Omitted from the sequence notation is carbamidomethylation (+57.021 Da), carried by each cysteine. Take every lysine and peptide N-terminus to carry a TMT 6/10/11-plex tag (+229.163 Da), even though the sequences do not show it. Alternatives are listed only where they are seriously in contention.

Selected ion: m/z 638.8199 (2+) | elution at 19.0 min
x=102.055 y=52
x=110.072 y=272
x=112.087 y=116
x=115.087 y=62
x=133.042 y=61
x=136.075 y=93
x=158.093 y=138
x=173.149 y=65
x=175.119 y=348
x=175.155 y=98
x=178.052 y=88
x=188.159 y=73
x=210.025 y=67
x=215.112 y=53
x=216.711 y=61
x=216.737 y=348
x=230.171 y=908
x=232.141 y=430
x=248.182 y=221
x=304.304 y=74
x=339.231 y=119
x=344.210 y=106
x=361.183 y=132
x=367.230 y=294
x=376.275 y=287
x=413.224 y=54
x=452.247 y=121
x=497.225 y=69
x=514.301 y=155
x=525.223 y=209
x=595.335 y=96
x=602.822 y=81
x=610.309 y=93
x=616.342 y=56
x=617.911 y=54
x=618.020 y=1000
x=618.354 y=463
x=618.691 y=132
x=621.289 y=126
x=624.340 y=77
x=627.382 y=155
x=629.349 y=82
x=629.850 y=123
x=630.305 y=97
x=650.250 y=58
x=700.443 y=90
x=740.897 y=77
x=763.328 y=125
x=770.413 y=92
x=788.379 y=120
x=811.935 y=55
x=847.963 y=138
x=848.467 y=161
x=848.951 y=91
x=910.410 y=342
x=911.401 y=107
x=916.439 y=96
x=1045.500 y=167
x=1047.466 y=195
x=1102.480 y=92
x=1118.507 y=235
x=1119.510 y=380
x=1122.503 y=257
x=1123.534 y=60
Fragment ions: y1 +R (175.119) | y2 +G (232.141) | y3 +E (361.183) | y7 (910.410) | b1 +H (367.230) | b2 +F (514.301) | b3 +L (627.382) | b6 +CEE (1045.500) | y1-NH3 (158.093) | y2-NH3 (215.112) | a1 (339.231) | precursor-NH3^2 (630.305) | E immonium (102.055) | H immonium (110.072) | R-NH3 immonium (112.087) | C(cam) immonium (133.042) | tag ion (230.171)
Rank 1: HFLCEEGR (confidence 99%)
Modifications: only the fixed ones; Explained intensity: 36%; Cleavages seen: 6 of 7; Protein's organism: Rattus norvegicus; Stretches of unproven order: C4-E5

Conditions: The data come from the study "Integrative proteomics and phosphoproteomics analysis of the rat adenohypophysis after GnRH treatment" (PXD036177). The specimen is from Rattus norvegicus. Conditions of this sample: material: adenohypophysis; multiplexed conditions: negative control and GnRH (gonadorelin) treated. The protease used was trypsin. The instrument was Q Exactive HF, and the fragmentation method was HCD.